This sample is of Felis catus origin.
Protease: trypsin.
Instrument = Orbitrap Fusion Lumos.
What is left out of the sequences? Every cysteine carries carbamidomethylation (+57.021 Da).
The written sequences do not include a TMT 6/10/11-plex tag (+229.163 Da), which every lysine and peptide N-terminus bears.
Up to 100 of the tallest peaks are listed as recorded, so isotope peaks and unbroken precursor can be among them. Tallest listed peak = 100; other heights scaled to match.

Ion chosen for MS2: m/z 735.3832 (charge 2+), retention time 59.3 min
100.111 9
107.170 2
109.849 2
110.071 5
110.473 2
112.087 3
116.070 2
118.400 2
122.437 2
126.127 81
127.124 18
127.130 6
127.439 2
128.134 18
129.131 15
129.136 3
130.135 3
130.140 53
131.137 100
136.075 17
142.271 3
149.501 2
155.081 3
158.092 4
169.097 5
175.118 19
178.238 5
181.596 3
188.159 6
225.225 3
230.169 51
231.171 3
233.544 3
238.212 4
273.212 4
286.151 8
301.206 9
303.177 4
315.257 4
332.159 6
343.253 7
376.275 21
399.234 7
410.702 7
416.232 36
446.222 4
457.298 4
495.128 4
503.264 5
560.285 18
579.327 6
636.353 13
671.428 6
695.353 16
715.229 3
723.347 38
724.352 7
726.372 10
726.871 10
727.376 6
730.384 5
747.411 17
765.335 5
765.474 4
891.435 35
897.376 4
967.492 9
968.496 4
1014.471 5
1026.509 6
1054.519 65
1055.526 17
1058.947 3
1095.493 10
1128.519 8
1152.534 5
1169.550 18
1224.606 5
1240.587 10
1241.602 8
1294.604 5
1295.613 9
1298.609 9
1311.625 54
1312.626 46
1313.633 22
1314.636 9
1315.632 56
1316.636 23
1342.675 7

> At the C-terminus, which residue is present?
Arginine, written R.

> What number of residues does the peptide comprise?
12 residues.

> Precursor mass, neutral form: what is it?
Neutral mass = 2 × (m/z − 1.00728) = 1468.752 Da.

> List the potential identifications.
ADSGYPAYLGAR
Assignment confidence: confident, 99%

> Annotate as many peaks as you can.
131.137 = tag reporter, 126.127 = tag reporter, 130.140 = tag reporter, 230.169 = intact tag, 723.347 = b5, 416.232 = b2, 891.435 = b7, 175.118 = y1, 1169.550 = y11, 560.285 = b4, 128.134 = tag reporter, 127.124 = tag reporter, 136.075 = immonium Y, 747.411 = y7, 695.353 = a5, 129.131 = tag reporter, 726.372 = precursor-H2O^2+, 726.871 = precursor-H2O^2+ iso1, 301.206 = b1, 967.492 = y9, 286.151 = y3-NH3, 399.234 = y4-NH3, 724.352 = b5 iso1, 579.327 = y5, 332.159 = internal YPA, 127.130 = tag reporter, 727.376 = precursor-H2O^2+ iso2, 730.384 = y7-NH3, 169.097 = internal PA, 1152.534 = y11-NH3, 1224.606 = b10, 503.264 = b3, 273.212 = a1, 158.092 = y1-NH3, 303.177 = y3, 968.496 = y9 iso1, 129.136 = tag reporter, 231.171 = intact tag iso1, 130.135 = tag reporter, 112.087 = immonium R-NH3

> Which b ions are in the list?
b1, b2, b3, b4, b5, b7 and b10.

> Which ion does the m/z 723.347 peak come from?
The signal at m/z 723.347 is annotated b5: the first 5 residues (ADSGY), charge 1+.